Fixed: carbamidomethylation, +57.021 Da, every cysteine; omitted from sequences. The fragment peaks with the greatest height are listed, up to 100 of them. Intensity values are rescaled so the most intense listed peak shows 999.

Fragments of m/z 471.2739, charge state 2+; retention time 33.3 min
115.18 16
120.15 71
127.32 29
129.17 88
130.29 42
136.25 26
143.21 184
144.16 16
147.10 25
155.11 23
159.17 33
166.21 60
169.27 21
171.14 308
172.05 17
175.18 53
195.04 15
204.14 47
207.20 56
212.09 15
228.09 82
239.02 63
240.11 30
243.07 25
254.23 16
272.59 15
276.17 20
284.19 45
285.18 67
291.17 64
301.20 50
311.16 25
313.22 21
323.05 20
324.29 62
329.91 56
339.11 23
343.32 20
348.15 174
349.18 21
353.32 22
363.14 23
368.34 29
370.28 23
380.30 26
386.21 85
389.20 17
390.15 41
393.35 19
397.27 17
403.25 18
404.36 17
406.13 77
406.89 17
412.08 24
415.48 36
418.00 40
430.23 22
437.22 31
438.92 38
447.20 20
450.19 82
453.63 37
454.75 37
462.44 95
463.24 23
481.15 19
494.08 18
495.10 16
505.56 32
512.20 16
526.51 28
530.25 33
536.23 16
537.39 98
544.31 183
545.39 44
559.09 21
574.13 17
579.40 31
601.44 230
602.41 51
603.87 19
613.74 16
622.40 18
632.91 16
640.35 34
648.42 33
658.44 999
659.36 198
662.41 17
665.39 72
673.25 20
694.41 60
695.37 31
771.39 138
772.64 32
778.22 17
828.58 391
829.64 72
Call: IGIGGPVGSGK
Posterior probability: 0.99
Mods: none | Precursor mass error: -1.0 ppm | Backbone bonds with an ion: 9 of 10 | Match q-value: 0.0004 | Protein match: Urease accessory protein UreG 2 (ureG2, A9W297) | Residues: 7-17
Assignments: 658.44: y8; 828.58: y10; 171.14: b2; 601.44: y7; 659.36: y8+i; 143.21: a2; 544.31: y6; 348.15: y4; 771.39: y9; 462.44: p-H2O(2+); 129.17: y1-H2O; 386.21: y9(2+); 829.64: y10+i; 291.17: y3; 602.41: y7+i; 204.14: y2; 284.19: b3; 545.39: y6+i; 640.35: y8-H2O; 380.30: b5-H2O; 147.10: y1; 430.23: y5-NH3; 313.22: a4

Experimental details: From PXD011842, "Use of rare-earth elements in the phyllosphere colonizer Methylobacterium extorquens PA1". The sample is from Methylorubrum extorquens PA1. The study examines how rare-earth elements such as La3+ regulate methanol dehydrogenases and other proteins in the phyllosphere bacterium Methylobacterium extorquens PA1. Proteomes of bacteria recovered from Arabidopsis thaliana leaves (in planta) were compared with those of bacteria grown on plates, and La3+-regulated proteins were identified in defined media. The sample: strain: PA1; material: bacterial cells. Proteolytic enzyme: trypsin. The fragmentation method was HCD, and the measurements were made on Orbitrap Fusion. Expect fragment mass errors of up to 0.5 m/z.